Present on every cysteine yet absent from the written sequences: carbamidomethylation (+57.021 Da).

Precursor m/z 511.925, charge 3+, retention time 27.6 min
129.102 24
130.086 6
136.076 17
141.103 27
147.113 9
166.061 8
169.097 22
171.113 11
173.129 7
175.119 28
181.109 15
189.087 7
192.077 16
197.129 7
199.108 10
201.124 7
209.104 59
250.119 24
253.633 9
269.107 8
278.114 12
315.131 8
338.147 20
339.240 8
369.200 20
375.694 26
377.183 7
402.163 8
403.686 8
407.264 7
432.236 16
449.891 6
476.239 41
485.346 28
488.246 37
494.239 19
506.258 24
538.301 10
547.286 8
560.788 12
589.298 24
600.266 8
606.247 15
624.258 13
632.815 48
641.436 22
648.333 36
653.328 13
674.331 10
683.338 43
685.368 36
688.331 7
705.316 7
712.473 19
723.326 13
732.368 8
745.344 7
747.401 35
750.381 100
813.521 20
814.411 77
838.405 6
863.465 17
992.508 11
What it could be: {"APTSGGAELPFHGHR": "firm"}
Mods: none | Explained intensity: 40% | Cleavages seen: 11 of 14 | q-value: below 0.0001 | Neutral mass: 1532.753 Da | Order not fixed by the main ion series: A1-P2, G6-A7, G13-H14
Peak identities:
129.102 24 none
130.086 6 none
136.076 17 none
141.103 27 a2
147.113 9 none
166.061 8 none
169.097 22 b2
171.113 11 none
173.129 7 none
175.119 28 y1
181.109 15 none
189.087 7 none
192.077 16 none
197.129 7 none
199.108 10 none
201.124 7 none
209.104 59 none
250.119 24 none
253.633 9 y4++
269.107 8 none
278.114 12 none
315.131 8 int(GGAE)
338.147 20 none
339.240 8 none
369.200 20 y3
375.694 26 y6++
377.183 7 none
402.163 8 none
403.686 8 none
407.264 7 none
432.236 16 y7++
449.891 6 none
476.239 41 none
485.346 28 none
488.246 37 y8-NH3++
494.239 19 none
506.258 24 y4
538.301 10 none
547.286 8 none
560.788 12 y10++
589.298 24 y11++
600.266 8 none
606.247 15 none
624.258 13 none
632.815 48 y12++
641.436 22 none
648.333 36 none
653.328 13 y5
674.331 10 y13-H2O++
683.338 43 y13++
685.368 36 none
688.331 7 none
705.316 7 none
712.473 19 none
723.326 13 none
732.368 8 none
745.344 7 none
747.401 35 none
750.381 100 y6
813.521 20 none
814.411 77 none
838.405 6 none
863.465 17 y7
992.508 11 y8
Another precursor seems to contribute: MHGGGPSVTAGVPLKK (3+, m/z 512.62): y1 147.113, b2 269.107, y4 485.346, b7 624.258, y6 641.436, y7 712.473, b8 723.326, y8 813.521

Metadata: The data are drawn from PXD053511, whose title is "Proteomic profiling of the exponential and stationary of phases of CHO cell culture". This one is from Cricetulus griseus. Sample conditions: strain: CHO-K1GS (non-antibody producing); material: cell pellet; medium: CD FortiCHO with 4 mM L-glutamine; treatment: cycloheximide before harvest; dose: 100 µg/ml for 5 min; time: 96 h (exponential phase). enzyme=trypsin. Which instrument and fragmentation? Orbitrap Eclipse and HCD.